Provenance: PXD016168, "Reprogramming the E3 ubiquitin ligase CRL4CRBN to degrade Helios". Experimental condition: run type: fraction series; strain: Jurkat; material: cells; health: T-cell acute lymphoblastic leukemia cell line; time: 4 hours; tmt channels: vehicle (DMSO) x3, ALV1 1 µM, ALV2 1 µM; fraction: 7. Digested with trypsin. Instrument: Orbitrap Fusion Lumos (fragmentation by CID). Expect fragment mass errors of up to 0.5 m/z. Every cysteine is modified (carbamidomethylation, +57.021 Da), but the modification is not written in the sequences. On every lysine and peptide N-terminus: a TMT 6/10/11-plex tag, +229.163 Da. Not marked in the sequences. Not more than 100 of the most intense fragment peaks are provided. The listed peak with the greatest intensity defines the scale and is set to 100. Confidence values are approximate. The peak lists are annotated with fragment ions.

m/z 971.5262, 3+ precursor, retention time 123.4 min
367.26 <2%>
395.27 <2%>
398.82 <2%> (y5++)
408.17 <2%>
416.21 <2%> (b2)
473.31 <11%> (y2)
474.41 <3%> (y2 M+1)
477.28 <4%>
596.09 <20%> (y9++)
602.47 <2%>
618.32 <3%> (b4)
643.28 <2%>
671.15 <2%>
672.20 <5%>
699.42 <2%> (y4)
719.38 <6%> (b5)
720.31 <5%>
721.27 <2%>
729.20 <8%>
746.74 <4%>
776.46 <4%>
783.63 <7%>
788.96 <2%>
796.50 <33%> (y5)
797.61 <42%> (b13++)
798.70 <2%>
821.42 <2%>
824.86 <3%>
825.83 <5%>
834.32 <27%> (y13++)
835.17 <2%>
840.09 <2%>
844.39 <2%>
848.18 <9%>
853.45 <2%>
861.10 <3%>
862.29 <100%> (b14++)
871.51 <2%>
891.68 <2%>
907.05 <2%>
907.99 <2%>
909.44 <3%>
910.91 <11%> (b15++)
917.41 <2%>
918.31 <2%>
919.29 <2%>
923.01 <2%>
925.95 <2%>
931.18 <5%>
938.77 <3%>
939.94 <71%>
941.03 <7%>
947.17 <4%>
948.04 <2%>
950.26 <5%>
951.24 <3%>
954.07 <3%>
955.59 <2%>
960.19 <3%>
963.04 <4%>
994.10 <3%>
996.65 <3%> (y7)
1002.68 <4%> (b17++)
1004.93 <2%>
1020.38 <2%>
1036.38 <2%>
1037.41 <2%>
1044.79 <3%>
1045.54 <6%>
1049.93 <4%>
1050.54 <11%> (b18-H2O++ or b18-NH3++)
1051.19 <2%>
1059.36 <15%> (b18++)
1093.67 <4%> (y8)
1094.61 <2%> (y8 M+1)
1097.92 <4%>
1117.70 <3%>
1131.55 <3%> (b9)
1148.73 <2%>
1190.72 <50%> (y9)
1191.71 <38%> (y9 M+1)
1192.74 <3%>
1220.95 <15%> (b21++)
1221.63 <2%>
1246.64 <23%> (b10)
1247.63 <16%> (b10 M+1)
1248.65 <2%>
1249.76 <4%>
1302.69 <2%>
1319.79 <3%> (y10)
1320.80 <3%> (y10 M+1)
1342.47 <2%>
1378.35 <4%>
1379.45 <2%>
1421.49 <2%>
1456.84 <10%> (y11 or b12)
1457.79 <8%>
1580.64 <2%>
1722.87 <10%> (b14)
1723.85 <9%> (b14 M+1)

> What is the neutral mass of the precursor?
2911.557 Da, which is the difference m/z − 1.00728 multiplied by 3.

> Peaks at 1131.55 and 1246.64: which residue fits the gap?
A gap of 115.09 fits aspartate (D), residue mass 115.03.

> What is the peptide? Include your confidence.
ADTTTPTTIDPIHEPPSLPPEPK
P(correct): 99%

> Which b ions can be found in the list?
b2, b4, b5, b9, b10, b13, b14, b15, b17, b18 and b21.